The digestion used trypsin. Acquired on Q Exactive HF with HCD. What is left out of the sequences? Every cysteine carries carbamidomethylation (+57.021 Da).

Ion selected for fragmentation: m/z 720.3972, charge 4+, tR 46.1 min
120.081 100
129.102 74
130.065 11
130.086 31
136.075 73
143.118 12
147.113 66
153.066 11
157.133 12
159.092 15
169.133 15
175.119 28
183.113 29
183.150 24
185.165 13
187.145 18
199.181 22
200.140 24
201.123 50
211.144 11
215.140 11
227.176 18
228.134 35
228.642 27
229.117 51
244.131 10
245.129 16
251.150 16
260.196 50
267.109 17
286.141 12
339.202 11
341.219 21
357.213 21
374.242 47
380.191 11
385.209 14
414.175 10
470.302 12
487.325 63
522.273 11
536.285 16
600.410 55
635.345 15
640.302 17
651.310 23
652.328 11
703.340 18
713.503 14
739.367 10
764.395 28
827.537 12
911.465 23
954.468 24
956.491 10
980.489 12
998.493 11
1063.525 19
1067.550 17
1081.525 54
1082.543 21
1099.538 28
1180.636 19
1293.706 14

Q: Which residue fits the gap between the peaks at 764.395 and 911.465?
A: The observed gap, 147.070, agrees with the residue mass of phenylalanine (F), 147.068.

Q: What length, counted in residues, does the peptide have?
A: Its length is 26 residues.

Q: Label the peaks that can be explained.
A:
mz,ion
120.081,imm. F
129.102,y1-H2O
147.113,y1
487.325,y4
600.410,y5
1081.525,b10-H2O
229.117,b2
201.123,a2
260.196,y2
374.242,y3
228.134,int. NI
130.086,y1-NH3
1099.538,b10
764.395,b7
200.140,int. NI-CO
183.150,int. IP-CO
911.465,b8
199.181,int. II-CO
357.213,y3-NH3
341.219,int. NII
187.145,int. TI-CO
227.176,int. II
267.109,int. HE
640.302,int. PGVRDD
251.150,int. LH
635.345,b6
713.503,y6
385.209,b4
980.489,b9-H2O
286.141,b3
470.302,y4-NH3
827.537,y7
215.140,int. TI
211.144,int. IP
998.493,b9
380.191,int. LHE
414.175,int. HEF

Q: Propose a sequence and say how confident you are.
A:
1) IDGVLHEFSTIPGVRDDVTNIILNLK (confident, 99%)

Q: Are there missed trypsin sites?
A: 1 altogether: after R15.

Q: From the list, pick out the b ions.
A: b2, b3, b4, b6, b7, b8, b9 and b10.